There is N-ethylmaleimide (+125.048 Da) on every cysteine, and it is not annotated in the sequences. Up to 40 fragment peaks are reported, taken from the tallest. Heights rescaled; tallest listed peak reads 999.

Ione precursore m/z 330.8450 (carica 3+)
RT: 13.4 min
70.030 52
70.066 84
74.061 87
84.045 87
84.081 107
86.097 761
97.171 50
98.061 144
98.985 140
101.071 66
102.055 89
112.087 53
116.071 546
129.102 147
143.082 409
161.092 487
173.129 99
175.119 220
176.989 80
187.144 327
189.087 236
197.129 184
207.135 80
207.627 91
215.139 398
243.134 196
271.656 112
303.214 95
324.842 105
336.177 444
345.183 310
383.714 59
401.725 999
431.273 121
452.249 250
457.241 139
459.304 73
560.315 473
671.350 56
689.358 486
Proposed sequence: STLEEQKR
Match probability: 0.99
PTMs: none
Chemical formula: C40H71N13O16
Precursor error: -1.0 ppm
Bond coverage: 7 of 7
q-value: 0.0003
From protein: Coatomer subunit alpha (alphaCOP, O77285)
Location: 1086-1093
Organism: Drosophila melanogaster
Order not shown by the fragments: none
Peak assignments: 74.061 imm(T) | 84.045 imm(E-18) | 84.081 imm(K-17) | 86.097 imm(L/I) | 101.071 imm(Q) | 102.055 imm(E) | 112.087 imm(R-17) | 161.092 a2 | 175.119 y1 | 187.144 internal-TL-28 | 189.087 b2 | 197.129 internal-TL-18 | 207.627 y3-17^2 | 215.139 internal-TL | 243.134 internal-LE | 271.656 y4-18^2 | 303.214 y2 | 324.842 p-18^3 | 336.177 y5-18^2 | 345.183 y5^2 | 401.725 y6^2 | 431.273 y3 | 452.249 y7^2 | 560.315 y4 | 671.350 y5-18 | 689.358 y5

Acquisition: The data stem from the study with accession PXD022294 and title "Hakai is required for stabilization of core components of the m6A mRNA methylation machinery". The origin of the sample is Drosophila melanogaster. Cleavage enzyme: trypsin. Measured on Q Exactive Plus (HCD).